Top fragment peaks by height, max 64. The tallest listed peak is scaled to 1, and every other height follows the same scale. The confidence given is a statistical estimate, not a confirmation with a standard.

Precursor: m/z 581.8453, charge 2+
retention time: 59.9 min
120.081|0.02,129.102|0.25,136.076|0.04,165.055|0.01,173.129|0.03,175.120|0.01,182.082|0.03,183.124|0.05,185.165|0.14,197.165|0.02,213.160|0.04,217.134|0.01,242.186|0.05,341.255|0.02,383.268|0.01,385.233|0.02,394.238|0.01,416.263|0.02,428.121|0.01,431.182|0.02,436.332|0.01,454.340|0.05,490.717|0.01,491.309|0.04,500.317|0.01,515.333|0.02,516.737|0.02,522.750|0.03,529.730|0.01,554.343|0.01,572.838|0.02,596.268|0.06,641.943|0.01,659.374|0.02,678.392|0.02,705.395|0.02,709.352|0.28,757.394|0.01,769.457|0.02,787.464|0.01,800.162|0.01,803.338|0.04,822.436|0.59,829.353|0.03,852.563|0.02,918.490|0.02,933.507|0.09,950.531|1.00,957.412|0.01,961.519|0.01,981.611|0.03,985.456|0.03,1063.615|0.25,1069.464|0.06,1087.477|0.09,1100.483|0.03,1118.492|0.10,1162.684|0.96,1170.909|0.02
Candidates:
* VLKIIREEY, probability 0.99
Modifications: none; Molecular formula: C54H91N13O15; Theoretical neutral mass: 1161.6758 Da; Mass error: +0.2 ppm; Bond coverage: 7 of 8; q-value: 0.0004; Observed mass: 1161.676 Da; Order not shown by the fragments: R6-E7
Fragment assignments: immonium Y = 136.076, y(1) = 182.082, a(2) = 185.165, b(2) = 213.160, int LK = 242.186, b(3) = 341.255, b(4)-H2O = 436.332, b(4) = 454.340, b(8)++ = 491.309, precursor-H2O++ = 572.838, y(4) = 596.268, y(5) = 709.352, y(6) = 822.436, b(7) = 852.563, y(7)-NH3 = 933.507, y(7) = 950.531, b(8) = 981.611, y(8) = 1063.615, precursor = 1162.684

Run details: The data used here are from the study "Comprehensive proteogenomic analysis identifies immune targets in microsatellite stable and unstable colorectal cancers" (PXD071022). organism=Homo sapiens. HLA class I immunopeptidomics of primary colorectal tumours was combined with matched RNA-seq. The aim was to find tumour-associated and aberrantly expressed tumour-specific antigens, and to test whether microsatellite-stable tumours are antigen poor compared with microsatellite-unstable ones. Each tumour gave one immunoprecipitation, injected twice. The sample: material: primary tumor tissue (colon); clinical group: colorectal adenocarcinoma; extract: HLA class I peptides (W6/32 immunoprecipitation). No protease digestion was performed before the peptides were measured. Acquisition was done on Orbitrap Ascend.